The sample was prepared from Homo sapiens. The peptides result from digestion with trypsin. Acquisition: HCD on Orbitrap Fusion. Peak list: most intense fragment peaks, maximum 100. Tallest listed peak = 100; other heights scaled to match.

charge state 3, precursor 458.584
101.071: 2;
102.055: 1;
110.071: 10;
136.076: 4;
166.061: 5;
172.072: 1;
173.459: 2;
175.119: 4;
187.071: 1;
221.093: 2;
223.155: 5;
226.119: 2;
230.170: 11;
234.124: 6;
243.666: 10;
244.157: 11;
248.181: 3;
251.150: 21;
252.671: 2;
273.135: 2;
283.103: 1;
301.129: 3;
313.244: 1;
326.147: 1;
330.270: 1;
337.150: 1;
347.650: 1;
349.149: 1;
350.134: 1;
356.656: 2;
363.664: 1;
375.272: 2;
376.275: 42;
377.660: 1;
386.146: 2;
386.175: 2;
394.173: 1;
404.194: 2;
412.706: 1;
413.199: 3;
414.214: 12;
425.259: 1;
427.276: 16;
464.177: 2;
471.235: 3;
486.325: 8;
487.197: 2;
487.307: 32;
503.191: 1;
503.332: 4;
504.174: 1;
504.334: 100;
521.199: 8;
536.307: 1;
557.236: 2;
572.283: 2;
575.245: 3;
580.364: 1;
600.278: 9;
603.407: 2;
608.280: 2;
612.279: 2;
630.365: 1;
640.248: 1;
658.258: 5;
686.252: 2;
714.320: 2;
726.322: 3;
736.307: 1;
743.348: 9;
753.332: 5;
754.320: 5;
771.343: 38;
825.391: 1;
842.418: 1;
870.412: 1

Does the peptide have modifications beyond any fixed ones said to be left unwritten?
Yes, specifically a TMT 6/10/11-plex tag on K10.

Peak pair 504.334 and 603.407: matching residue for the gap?
The gap amounts to 99.073; the matching residue is valine (V) at residue mass 99.068.

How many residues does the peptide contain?
10 residues.

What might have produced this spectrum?
LHYGENGVQK(tmt)
How sure: very strong

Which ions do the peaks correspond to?
immonium Q 101.07
immonium E 102.06
immonium H 110.07
immonium Y 136.08
int. NG 172.07
int. GE 187.07
int. YG 221.09
a2 223.16
intact tag 230.17
y2-NH3^2+ 244.16
b2 251.15
y2^2+ 252.67
int. HY-CO 273.14
int. HY 301.13
b6-NH3^2+ 349.15
int. YGE 350.13
y1 376.28
b7-NH3^2+ 377.66
b7^2+ 386.18
b3 414.21
int. YGEN 464.18
b4 471.24
y2-H2O 486.33
int. HYGE 487.20
y2-NH3 487.31
y2 504.33
a5 572.28
b5 600.28
y3 603.41
b6 714.32
a7 743.35
b7-H2O 753.33
b7-NH3 754.32
b7 771.34
a8 842.42
b8 870.41

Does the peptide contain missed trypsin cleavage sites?
No site was missed.